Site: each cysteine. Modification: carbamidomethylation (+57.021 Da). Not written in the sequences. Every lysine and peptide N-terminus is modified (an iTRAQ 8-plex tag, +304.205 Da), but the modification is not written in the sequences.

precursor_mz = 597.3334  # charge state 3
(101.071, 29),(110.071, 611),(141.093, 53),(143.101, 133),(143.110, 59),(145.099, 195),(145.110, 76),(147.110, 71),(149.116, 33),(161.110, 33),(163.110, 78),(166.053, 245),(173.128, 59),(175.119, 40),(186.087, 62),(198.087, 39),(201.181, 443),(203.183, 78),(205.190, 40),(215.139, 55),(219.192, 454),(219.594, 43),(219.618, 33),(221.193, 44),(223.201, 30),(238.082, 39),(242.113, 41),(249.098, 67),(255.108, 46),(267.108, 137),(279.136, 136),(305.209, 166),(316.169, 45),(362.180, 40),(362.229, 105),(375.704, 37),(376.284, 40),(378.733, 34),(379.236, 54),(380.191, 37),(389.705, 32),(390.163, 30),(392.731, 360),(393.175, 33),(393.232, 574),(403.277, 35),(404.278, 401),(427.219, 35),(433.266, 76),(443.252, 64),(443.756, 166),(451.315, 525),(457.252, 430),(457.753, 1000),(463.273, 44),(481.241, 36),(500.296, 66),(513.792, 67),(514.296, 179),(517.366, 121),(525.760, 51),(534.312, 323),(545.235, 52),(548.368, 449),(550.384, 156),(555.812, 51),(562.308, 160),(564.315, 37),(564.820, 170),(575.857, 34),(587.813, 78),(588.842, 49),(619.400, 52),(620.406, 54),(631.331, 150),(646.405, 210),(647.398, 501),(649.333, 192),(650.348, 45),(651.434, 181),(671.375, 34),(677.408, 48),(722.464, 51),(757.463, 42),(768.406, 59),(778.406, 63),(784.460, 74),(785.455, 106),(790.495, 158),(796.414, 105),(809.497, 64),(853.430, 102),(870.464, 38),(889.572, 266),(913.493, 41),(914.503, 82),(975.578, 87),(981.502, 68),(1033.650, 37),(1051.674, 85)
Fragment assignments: imm Q at 101.071; tag ion at 305.209; b1 at 362.229; b2 at 433.266; y1 at 451.315; a3 at 534.312; y2 at 550.384; b3 at 562.308; b4-18 at 631.331; b4 at 649.333; y3 at 651.434; y4 at 722.464; b5-18 at 778.406; b5 at 796.414; y5 at 809.497; b6 at 853.430; b7 at 981.502
ID: GAESFGQSATVK
Probability correct: 0.99
Formula: C64[13C]14H128N20[15N]2O25
Mass error: -2.7 ppm
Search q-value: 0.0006
Measured neutral mass: 1788.978 Da

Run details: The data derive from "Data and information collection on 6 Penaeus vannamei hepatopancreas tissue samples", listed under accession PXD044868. Organism of origin: Penaeus vannamei. Sample conditions: material: hepatopancreas; treatment: white spot syndrome virus infection; time: 12 h post infection. Proteolysis was carried out with trypsin. For these measurements the instrument was Q Exactive HF.